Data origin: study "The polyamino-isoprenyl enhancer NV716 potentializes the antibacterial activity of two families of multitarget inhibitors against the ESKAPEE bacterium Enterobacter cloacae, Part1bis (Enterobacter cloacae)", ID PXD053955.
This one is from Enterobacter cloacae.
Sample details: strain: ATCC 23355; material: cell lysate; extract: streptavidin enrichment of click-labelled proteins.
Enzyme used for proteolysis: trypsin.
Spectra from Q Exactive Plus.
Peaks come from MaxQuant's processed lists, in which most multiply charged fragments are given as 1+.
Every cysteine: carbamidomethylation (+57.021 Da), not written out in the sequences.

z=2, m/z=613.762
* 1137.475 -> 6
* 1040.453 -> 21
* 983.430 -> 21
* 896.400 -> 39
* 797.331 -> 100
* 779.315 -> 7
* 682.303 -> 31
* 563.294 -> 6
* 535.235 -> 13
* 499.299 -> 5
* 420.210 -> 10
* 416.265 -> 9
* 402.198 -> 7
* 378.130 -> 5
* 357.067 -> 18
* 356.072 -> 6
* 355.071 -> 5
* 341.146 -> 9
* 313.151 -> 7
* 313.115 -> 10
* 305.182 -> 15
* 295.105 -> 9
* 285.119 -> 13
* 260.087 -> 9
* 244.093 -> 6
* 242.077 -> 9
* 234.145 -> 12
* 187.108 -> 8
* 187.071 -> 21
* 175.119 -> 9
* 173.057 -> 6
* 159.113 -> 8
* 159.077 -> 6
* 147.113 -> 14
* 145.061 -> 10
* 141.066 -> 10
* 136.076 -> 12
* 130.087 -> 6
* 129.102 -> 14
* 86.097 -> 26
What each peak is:
mz,ion
129.102,y1-H2O
130.087,y1-NH3
145.061,int. GS
147.113,y1
159.077,a2
159.113,int. SV-CO
173.057,int. DG
187.071,b2
187.108,int. SV
234.145,y2
242.077,int. DGS-H2O
244.093,b3
260.087,int. DGS
305.182,y3
313.115,b4-H2O
378.130,int. DFD
402.198,y4-H2O
420.210,y4
535.235,y5
682.303,y6
779.315,y7-H2O
797.331,y7
896.400,y8
983.430,y9
1040.453,y10
1137.475,y11-H2O
Match: ADGSVDFDDASK [0.99]
Mods: none
Elemental formula: C50H75N13O23
Calculated monoisotopic mass: 1225.5099 Da
Bonds covered: 10 of 11
From protein: Phosphoenolpyruvate carboxykinase (ATP) (pckA, A0A7H8UF46)
Order taken from the database: A1-D2